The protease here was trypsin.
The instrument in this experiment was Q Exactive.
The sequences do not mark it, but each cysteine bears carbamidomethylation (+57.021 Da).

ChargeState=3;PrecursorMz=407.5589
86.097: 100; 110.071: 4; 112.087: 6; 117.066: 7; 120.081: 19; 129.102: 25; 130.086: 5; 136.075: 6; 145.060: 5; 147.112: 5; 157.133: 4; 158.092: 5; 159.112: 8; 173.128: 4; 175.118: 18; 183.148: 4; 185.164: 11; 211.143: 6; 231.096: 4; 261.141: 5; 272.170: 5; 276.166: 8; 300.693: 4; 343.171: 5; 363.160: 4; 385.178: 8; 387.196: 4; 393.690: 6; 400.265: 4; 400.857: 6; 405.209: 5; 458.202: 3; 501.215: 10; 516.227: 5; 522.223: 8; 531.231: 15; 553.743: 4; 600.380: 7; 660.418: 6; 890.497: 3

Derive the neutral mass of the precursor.
The value is 1219.655 Da, the product of (m/z − 1.00728) and 3.

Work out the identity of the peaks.
86.097,imm(L/I)
120.081,imm(F)
175.118,y1
117.066,a2
112.087,imm(R-17)
660.418,y5
145.060,b2
272.170,y2
158.092,y1-17
231.096,int TE
400.265,y3
890.497,y7

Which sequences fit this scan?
{"SGSVTEFLKPR": "confident, 99%"}

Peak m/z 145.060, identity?
m/z 145.060 is identified as b2, representing the first 2 residues (SG), charge 1+.